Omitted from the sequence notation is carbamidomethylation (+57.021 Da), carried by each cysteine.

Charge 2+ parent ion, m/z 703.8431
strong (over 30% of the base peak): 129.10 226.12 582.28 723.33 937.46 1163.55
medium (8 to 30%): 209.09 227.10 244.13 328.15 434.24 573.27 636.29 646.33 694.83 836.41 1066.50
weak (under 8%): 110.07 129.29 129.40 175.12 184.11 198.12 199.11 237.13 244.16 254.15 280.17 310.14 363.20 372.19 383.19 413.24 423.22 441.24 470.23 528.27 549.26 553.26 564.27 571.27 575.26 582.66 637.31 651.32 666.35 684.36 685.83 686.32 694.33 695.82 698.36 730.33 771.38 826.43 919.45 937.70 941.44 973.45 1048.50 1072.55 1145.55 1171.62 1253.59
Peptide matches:
  DKPETLSSDASTR | almost certain, 99%
Mass error: +2.2 ppm
Protein match: Very long-chain specific acyl-CoA dehydrogenase, mitochondrial (Acadvl, P50544)
Termini: one end was not made by the enzyme
Fragment matches:
y1 +R	175.12
y3 +ST	363.20
y4 +A	434.24
y5 +D	549.26
y6 +S	636.29
y7 +S	723.33
y8 +L	836.41
y9 +T	937.46
y10 +E	1066.50
y11 +P	1163.55
y11^2	582.28
y12^2 +K	646.33
b2 +DK	244.13
b4 +PE	470.23
b5 +T	571.27
b6 +L	684.36
b7 +S	771.38
b9 +SD	973.45
y9-H2O	919.45
y10-H2O	1048.50
y11-H2O	1145.55
y11-H2O^2	573.27
b2-H2O	226.12
b2-NH3	227.10
b5-H2O	553.26
b6-H2O	666.35
precursor-H2O^2	694.83
internal PET-H2O	310.14
internal PET	328.15
internal PETL	441.24
internal PETLS	528.27

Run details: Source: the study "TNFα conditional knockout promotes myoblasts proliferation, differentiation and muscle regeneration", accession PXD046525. Source organism: Mus musculus. Nuclear/cytoplasmic protein kit extraction, sonication, acetone precipitation, trypsin digestion, DTT/IAA; nanoLC (EASY-nLC 1200, 25 cm C18, 90 min gradient) on Orbitrap Exploris 480 with FAIMS (-45/-65 V), DDA top-25 HCD. Conditions of this sample: material: primary myoblasts; genotype: floxed control (Tnf flox); time: 2 days differentiation; extract: cytoplasmic protein fraction. Enzyme used for proteolysis: trypsin. Instrument: Orbitrap Exploris 480 (fragmentation by HCD).